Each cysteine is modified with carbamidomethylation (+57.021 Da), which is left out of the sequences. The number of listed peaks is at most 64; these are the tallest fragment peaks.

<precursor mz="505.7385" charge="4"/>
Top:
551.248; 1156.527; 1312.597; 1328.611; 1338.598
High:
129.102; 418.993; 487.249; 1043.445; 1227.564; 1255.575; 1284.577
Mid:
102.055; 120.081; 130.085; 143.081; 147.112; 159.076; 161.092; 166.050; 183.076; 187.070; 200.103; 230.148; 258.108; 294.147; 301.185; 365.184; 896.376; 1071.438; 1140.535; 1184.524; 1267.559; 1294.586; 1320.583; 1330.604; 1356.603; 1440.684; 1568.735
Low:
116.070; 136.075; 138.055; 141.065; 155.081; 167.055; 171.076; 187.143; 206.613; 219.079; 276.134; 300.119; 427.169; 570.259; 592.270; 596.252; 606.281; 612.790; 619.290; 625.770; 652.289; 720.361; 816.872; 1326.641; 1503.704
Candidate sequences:
  AQSTEALNAFIATIGEAM[Oxidation]K, carrying a calcium ion in place of two protons (+37.947 Da) at an undetermined site, 0.90
Observed mass: 2018.925 Da
Identified fragments: 102.055 [imm(E)]; 120.081 [imm(F)]; 129.102 [y1-H2O]; 130.085 [y1-NH3]; 147.112 [y1]; 183.076 [b2-NH3]; 200.103 [b2]; 230.148 [y2-CH4SO]; 258.108 [internal GEA]; 294.147 [y2]; 301.185 [y3-CH4SO]; 365.184 [y3]; 487.249 [y5-CH4SO]; 551.248 [y5]; 1043.445 [a10]; 1071.438 [b10]; 1156.527 [a11]; 1184.524 [b11]; 1328.611 [a13]; 1338.598 [b13-H2O]; 1356.603 [b13]

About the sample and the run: Protease: trypsin. MS used: Q Exactive. Note that fragments of known charge are reported as if singly charged.